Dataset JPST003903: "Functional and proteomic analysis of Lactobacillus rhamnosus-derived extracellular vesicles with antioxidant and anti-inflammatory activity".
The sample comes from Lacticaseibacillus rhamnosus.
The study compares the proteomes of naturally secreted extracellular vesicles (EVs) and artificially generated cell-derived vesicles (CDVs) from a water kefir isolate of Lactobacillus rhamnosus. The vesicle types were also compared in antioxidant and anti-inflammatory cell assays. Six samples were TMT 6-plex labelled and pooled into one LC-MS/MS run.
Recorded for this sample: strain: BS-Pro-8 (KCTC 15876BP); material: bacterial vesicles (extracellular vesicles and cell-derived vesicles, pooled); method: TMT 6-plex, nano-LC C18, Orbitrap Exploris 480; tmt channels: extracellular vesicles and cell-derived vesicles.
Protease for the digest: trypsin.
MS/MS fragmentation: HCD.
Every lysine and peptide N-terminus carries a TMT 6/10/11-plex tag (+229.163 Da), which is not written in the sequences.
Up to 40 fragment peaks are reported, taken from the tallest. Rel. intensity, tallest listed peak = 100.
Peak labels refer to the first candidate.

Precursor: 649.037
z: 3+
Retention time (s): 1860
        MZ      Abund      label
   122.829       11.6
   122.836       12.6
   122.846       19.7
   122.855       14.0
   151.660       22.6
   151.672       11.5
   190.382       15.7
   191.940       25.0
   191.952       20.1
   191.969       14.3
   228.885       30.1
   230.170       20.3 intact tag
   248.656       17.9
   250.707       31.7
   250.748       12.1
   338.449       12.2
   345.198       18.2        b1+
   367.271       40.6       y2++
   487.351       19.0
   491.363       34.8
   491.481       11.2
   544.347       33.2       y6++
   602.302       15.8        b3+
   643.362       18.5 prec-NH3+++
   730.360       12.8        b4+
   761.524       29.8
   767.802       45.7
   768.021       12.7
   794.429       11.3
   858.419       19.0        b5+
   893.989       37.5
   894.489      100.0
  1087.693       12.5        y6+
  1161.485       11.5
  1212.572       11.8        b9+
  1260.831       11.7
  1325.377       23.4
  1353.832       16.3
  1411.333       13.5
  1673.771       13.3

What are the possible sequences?
* DQEQQPAADKK [0.99]